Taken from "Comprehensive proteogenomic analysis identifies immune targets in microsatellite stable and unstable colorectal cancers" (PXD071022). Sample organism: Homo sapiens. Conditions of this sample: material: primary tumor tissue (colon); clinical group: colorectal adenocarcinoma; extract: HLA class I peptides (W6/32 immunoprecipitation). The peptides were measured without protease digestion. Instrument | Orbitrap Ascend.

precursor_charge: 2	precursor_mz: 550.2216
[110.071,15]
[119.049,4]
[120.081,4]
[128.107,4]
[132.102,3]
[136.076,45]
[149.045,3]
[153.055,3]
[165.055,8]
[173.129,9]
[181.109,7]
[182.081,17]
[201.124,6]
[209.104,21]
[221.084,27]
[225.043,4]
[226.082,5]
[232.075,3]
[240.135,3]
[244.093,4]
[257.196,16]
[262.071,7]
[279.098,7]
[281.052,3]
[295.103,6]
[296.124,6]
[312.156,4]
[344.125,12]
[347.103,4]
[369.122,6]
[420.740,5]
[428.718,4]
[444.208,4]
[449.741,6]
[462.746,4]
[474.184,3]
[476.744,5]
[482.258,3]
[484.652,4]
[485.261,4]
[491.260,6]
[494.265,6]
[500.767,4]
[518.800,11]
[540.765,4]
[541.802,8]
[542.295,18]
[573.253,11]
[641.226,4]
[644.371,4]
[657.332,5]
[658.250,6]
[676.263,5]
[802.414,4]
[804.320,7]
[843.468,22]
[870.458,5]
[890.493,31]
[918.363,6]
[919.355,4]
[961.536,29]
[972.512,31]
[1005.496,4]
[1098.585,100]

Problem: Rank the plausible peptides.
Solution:
* VTENECQNY: confident, 99%

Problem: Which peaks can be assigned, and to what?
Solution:
136.076	Y immonium
173.129	a2
182.081	y1
201.124	b2
279.098	y2-NH3
296.124	y2
312.156	b3-H2O
347.103	int. NEC
444.208	b4
474.184	int. TENE
573.253	b5
658.250	b6-H2O
676.263	b6
804.320	b7
918.363	b8

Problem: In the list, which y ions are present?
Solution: y1 and y2.

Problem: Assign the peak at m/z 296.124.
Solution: m/z 296.124 is y2: the last 2 residues (NY), charge 1+.

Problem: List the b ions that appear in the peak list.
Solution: b2, b4, b5, b6, b7 and b8.

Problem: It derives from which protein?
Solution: Beclin-1 (BECN1, Q14457), residues 154 to 162.